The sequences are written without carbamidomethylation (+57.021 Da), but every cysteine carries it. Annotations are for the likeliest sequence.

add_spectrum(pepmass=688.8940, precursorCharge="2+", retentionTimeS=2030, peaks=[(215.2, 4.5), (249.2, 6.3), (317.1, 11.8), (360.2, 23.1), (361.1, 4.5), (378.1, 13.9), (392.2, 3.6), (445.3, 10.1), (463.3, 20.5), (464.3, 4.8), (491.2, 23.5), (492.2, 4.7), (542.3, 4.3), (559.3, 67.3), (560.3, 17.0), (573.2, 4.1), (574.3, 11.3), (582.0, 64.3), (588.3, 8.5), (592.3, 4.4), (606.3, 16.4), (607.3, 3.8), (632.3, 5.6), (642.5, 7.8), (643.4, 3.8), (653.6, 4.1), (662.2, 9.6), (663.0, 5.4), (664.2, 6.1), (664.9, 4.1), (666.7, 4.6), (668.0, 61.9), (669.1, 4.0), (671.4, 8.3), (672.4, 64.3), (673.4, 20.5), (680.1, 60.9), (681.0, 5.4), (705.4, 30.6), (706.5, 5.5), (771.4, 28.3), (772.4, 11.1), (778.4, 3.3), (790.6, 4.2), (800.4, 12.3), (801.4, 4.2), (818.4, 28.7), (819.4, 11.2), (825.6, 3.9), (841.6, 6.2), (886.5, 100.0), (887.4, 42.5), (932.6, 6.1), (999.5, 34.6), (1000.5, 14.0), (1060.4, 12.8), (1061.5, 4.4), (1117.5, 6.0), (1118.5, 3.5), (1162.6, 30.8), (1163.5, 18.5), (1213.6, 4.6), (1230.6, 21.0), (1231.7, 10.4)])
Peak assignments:
317.1 → y3
445.3 → y4
559.3 → y5
672.4 → y6
771.4 → y7
886.5 → y8
999.5 → y9
1162.6 → y10
582.0 → y10^2
632.3 → y11^2
215.2 → b2
378.1 → b3
491.2 → b4
606.3 → b5
705.4 → b6
818.4 → b7
932.6 → b8
1060.4 → b9
1117.5 → b10
1230.6 → b11
542.3 → y5-17
360.2 → b3-18
588.3 → b5-18
800.4 → b7-18
1213.6 → b11-17
463.3 → a4
680.1 → precursor-18^2
492.2 → b4 iso1
560.3 → y5 iso1
607.3 → b5 iso1
673.4 → y6 iso1
706.5 → b6 iso1
772.4 → y7 iso1
801.4 → b7-18 iso1
819.4 → b7 iso1
887.4 → y8 iso1
1000.5 → y9 iso1
1061.5 → b9 iso1
1118.5 → b10 iso1
1163.5 → y10 iso1
1231.7 → b11 iso1
Plausible peptides:
  LTYIDVINQGLK | almost certain, 99%
Modifications: none; Formula: C63H105N15O19; Cleavages seen: 11 of 11; Protein match: Uridylate kinase (pyrH, A0A0U3FE51); Position in protein: 181-192; Species: Eubacterium limosum; Precursor neutral mass: 1375.773 Da; Order not fixed by the main ion series: none

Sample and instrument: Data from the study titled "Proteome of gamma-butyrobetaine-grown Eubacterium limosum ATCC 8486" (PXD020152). This one is from Eubacterium limosum. Sample conditions: strain: ATCC 8486; genome: CP019962.1; material: cells; treatment: gamma-butyrobetaine as growth substrate; dose: 50 mM; medium: defined anaerobic low salt medium. Digestion was done with trypsin. Data were collected on Orbitrap Fusion. Expect fragment mass errors of up to 0.5 m/z.